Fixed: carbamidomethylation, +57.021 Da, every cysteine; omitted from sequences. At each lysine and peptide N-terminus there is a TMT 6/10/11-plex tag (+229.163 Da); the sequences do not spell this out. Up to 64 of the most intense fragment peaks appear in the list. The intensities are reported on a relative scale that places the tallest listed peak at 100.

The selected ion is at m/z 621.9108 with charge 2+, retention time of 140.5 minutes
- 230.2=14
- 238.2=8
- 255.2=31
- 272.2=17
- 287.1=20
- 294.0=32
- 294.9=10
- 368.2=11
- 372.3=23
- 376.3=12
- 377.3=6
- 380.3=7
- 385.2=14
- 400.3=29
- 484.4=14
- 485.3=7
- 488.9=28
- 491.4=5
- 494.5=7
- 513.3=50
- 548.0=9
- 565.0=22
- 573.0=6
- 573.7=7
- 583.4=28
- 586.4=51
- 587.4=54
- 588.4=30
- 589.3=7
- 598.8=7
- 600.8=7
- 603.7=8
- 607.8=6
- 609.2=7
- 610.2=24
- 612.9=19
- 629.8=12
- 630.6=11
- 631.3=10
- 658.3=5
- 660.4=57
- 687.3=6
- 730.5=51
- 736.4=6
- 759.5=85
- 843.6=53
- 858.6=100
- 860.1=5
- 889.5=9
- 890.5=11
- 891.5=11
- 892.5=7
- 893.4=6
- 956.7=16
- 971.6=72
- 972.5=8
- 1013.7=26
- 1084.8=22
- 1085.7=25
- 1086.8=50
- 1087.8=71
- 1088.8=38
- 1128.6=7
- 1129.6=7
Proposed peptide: GLLFVVLPR
Confidence in the match: high
Modified residues: only the fixed ones | Intensity explained: 47% | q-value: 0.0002 | Protein's organism: Paratrimastix pyriformis
Ions assigned:
272.2 → y2
287.1 → b1
368.2 → y3-NH3
372.3 → a2
385.2 → y3
400.3 → b2
484.4 → y4
513.3 → b3
583.4 → y5
612.9 → precursor-H2O^2
660.4 → b4
730.5 → y6
759.5 → b5
843.6 → y7
858.6 → b6
956.7 → y8
971.6 → b7
972.5 → b7 isotope

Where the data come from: This one is from Paratrimastix pyriformis. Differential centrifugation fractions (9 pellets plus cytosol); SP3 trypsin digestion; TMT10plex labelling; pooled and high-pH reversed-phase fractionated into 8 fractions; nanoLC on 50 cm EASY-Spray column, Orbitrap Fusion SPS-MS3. Sample conditions: material: cells; tmt channels: differential centrifugation subcellular fractions (LOPIT). For digestion, trypsin was used. Instrument = Orbitrap Fusion; fragmentation = CID. The fragment scans are low resolution (about ±0.5 m/z).